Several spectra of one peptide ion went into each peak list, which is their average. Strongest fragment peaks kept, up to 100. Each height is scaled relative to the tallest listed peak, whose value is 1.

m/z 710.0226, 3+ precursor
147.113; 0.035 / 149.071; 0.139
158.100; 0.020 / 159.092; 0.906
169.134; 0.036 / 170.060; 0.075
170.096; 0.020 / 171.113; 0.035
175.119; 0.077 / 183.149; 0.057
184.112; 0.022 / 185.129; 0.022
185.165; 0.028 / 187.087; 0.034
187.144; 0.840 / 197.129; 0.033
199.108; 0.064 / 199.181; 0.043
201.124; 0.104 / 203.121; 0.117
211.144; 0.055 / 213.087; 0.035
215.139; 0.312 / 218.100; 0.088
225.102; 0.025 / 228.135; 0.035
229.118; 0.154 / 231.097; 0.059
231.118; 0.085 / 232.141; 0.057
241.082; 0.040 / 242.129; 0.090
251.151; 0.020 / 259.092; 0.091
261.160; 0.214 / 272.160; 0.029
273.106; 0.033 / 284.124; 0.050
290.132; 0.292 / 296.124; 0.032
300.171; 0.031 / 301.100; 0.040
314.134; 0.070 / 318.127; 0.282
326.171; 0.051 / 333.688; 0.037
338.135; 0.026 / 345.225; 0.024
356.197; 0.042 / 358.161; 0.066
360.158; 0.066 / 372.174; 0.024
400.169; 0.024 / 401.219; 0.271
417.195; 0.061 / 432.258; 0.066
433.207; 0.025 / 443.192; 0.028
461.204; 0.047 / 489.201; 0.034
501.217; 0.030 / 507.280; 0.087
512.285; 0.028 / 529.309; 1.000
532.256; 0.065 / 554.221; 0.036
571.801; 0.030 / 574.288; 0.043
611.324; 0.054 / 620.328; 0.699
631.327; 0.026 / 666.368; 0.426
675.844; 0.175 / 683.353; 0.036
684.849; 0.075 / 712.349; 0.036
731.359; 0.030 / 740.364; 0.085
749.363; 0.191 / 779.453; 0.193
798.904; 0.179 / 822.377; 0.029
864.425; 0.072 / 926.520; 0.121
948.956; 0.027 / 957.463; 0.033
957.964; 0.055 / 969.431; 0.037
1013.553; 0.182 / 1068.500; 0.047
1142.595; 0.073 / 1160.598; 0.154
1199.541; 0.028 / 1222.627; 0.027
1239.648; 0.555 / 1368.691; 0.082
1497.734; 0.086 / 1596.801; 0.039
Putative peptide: TIWMVEEPESFLHPSLGR (0.99)
Modifications: none
Molecular formula: C97H146N24O28S
Theoretical neutral mass: 2127.0459 Da
Peak identities: {"175.12": "y1", "232.14": "y2", "345.23": "y3", "432.26": "y4", "529.31": "y5", "666.37": "y6", "333.69": "y6(2+)", "779.45": "y7", "926.52": "y8", "1013.55": "y9", "507.28": "y9(2+)", "1142.60": "y10", "571.80": "y10(2+)", "1239.65": "y11", "620.33": "y11(2+)", "1368.69": "y12", "684.85": "y12(2+)", "1497.73": "y13", "749.36": "y13(2+)", "1596.80": "y14", "798.90": "y14(2+)", "864.43": "y15(2+)", "957.46": "y16(2+)", "215.14": "b2", "401.22": "b3", "532.26": "b4", "631.33": "b5", "948.96": "b16(2+)", "512.29": "y5-NH3", "1222.63": "y11-NH3", "611.32": "y11-H2O(2+)", "675.84": "y12-H2O(2+)", "740.36": "y13-H2O(2+)", "197.13": "b2-H2O", "187.14": "a2", "171.11": "LG internal", "201.12": "SL internal", "203.12": "MV-CO internal", "229.12": "VE internal", "231.10": "EE-CO internal", "231.12": "MV internal", "241.08": "EE-H2O internal", "251.15": "LH internal", "259.09": "EE internal", "261.16": "FL internal", "290.13": "WM-CO internal", "296.12": "PES-H2O internal", "300.17": "IW internal", "314.13": "PES internal", "318.13": "WM internal", "358.16": "VEE internal", "360.16": "MVE internal", "417.20": "WMV internal", "461.20": "PESF internal", "489.20": "MVEE internal", "574.29": "PESFL internal", "159.09": "imm. W", "957.96": "y16(2+) M+1"}

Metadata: The sample under study is from Escherichia coli. Tandem mass spectra were obtained by HCD.